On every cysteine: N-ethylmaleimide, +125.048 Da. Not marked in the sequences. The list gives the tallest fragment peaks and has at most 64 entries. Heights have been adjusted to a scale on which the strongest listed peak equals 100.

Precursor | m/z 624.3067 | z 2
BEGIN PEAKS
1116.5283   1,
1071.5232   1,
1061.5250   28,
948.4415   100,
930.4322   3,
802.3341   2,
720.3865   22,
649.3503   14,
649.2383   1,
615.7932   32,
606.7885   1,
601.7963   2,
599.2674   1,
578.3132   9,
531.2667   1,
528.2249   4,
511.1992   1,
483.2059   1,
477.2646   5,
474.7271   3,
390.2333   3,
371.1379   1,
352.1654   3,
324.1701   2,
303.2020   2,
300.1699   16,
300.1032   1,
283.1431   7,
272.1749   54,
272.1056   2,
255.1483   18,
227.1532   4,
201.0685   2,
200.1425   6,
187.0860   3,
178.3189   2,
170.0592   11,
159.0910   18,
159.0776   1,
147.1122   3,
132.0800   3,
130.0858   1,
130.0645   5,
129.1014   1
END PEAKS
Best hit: WLCAATSSGVK
Confidence in the match: 0.99
Molecular formula: C55H86N14O17S; Precursor mass error: -2.2 ppm; Matched intensity: 80%; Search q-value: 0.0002; Neutral mass: 1246.599 Da; Cleavage: one end was not made by the enzyme; Residues the ladder does not order: G9-V10
Explained peaks: 129.1014 = y1-H2O, 130.0858 = y1-NH3, 147.1122 = y1, 159.0910 = imm(W), 272.1749 = a2, 300.1699 = b2, 303.2020 = y3, 371.1379 = internal-CAA, 390.2333 = y4, 474.7271 = y9²⁺, 477.2646 = y5, 528.2249 = b3, 531.2667 = y10²⁺, 578.3132 = y6, 599.2674 = b4, 615.7932 = parent-NH3²⁺, 649.3503 = y7, 720.3865 = y8, 930.4322 = y9-H2O, 948.4415 = y9, 1061.5250 = y10

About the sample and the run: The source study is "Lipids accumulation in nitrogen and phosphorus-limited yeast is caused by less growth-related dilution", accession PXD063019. The study covers Yarrowia lipolytica and Rhodotorula toruloides. Sample details: strain: IFO0880; material: cells; method: label-free data-dependent acquisition, Orbitrap Fusion Lumos. Peptides were generated by digestion with trypsin. Peptides were fragmented with HCD.